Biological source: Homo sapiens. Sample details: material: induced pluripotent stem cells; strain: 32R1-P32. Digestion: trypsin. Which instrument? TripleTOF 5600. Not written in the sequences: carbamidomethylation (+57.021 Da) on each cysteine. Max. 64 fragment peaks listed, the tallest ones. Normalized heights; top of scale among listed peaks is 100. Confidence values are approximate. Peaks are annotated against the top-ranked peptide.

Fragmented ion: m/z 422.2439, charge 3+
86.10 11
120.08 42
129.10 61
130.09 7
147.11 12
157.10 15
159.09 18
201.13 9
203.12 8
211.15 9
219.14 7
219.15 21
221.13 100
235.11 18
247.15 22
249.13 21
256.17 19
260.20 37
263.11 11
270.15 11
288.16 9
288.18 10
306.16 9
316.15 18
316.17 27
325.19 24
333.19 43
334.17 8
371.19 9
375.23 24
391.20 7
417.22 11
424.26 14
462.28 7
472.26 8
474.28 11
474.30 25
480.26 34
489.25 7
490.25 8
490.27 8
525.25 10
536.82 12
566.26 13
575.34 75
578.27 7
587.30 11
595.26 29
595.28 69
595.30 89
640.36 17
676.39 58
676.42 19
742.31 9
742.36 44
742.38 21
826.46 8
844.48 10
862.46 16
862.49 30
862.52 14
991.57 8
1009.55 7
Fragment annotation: 147.11 is y1 +K; 260.20 is y2 +L; 375.23 is y3 +D; 474.30 is y4 +V; 575.34 is y5 +T; 288.18 is y5^2; 676.39 is y6 +T; 862.49 is y8 +SV; 1009.55 is y9 +F; 157.10 is b2 +GV; 256.17 is b3 +V; 490.27 is b5 +FS; 130.09 is y1-NH3; 844.48 is y8-H2O; 991.57 is y9-H2O; 472.26 is b5-H2O; 129.10 is a2; 288.16 is int SVT; 316.15 is int TVD; 86.10 is imm(L/I); 120.08 is imm(F)
Peptide candidates:
1. GVVFSVTTVDLK, probability 99%
Monoisotopic mass: 1263.7075 Da | Error: +1.9 ppm | Bond coverage: 10 of 11 | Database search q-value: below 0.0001 | Protein: Chloride intracellular channel protein 4 (CLIC4, Q9Y696) | Protein's organism: Homo sapiens